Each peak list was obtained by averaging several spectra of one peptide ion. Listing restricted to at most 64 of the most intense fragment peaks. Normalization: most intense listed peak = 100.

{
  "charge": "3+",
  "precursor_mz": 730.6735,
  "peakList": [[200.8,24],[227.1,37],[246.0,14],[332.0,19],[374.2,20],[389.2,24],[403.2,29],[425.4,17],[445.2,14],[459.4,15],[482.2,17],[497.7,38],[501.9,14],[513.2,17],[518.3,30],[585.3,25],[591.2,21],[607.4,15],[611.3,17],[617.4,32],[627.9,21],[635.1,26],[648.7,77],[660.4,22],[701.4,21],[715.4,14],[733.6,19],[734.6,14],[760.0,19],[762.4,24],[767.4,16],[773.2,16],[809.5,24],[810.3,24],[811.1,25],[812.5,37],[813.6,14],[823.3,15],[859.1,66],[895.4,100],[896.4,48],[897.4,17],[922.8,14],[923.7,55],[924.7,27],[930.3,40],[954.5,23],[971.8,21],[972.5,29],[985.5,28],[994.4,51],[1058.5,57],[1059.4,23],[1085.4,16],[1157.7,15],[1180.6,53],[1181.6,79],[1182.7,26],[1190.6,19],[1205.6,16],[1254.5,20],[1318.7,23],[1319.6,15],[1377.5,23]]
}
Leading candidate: M[Oxidation]AIGPVIDN[Deamidated]GFYYDVDLDR
Estimated probability: 99%
Modifications: oxidation on M1 and deamidation on N9; Elemental formula: C98H144N22O33S; Calculated monoisotopic mass: 2188.9987 Da; Backbone bonds with an ion: 9 of 18; From protein: Threonine--tRNA ligase (thrS, P0A8M3); Position in protein: 92-110; Order not shown by the fragments: M1-I3, P5-V6, I7-G10, Y13-D14, L17-R19
Ion assignments:
b4	389.2
y3	403.2
y4	518.3
b6	585.3
y5	617.4
b12++	648.7
y7	895.4
y7 13C	896.4
y16++	930.3
b10	985.5
y8	1058.5
y8 13C	1059.4
y9	1205.6

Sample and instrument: Sample source (organism): Escherichia coli. The technique used to fragment the peptides was HCD. The fragment scans are low resolution (about ±0.5 m/z).